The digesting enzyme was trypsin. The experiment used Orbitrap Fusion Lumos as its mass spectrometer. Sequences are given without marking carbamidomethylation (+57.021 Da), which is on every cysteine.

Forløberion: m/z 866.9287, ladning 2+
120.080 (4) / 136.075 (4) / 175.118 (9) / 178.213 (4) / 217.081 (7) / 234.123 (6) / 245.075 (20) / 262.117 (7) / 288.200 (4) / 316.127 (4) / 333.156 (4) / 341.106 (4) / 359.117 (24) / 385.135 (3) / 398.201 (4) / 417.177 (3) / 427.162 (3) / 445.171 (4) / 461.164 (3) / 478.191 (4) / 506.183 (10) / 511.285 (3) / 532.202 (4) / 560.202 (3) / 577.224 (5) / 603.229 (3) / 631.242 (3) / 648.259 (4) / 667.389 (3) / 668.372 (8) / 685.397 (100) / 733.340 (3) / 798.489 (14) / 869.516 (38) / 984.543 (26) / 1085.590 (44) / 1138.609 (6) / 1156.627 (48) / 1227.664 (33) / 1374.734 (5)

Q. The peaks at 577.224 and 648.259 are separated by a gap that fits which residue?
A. Observed 71.035, residue mass 71.037, matched to alanine (A).

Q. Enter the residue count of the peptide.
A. 16 residues.

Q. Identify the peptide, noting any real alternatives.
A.
* DENFAATDAIPSNVLR: almost certain, 99%

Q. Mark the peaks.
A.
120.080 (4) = F immonium / 136.075 (4) = unknown / 175.118 (9) = y1 / 178.213 (4) = unknown / 217.081 (7) = a2 / 234.123 (6) = internal-NF-CO / 245.075 (20) = b2 / 262.117 (7) = internal-NF / 288.200 (4) = y2 / 316.127 (4) = unknown / 333.156 (4) = internal-NFA / 341.106 (4) = b3-H2O / 359.117 (24) = b3 / 385.135 (3) = unknown / 398.201 (4) = internal-PSNV / 417.177 (3) = unknown / 427.162 (3) = unknown / 445.171 (4) = unknown / 461.164 (3) = unknown / 478.191 (4) = a4 / 506.183 (10) = b4 / 511.285 (3) = internal-PSNVL / 532.202 (4) = unknown / 560.202 (3) = b5-NH3 / 577.224 (5) = b5 / 603.229 (3) = unknown / 631.242 (3) = unknown / 648.259 (4) = b6 / 667.389 (3) = y6-H2O / 668.372 (8) = y6-NH3 / 685.397 (100) = y6 / 733.340 (3) = unknown / 798.489 (14) = unknown / 869.516 (38) = y8 / 984.543 (26) = y9 / 1085.590 (44) = y10 / 1138.609 (6) = y11-H2O / 1156.627 (48) = y11 / 1227.664 (33) = y12 / 1374.734 (5) = y13

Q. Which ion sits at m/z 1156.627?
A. It is y11 at m/z 1156.627: the last 11 residues (ATDAIPSNVLR), charge 1+.

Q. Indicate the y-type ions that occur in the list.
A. y1, y2, y6, y8, y9, y10, y11, y12 and y13.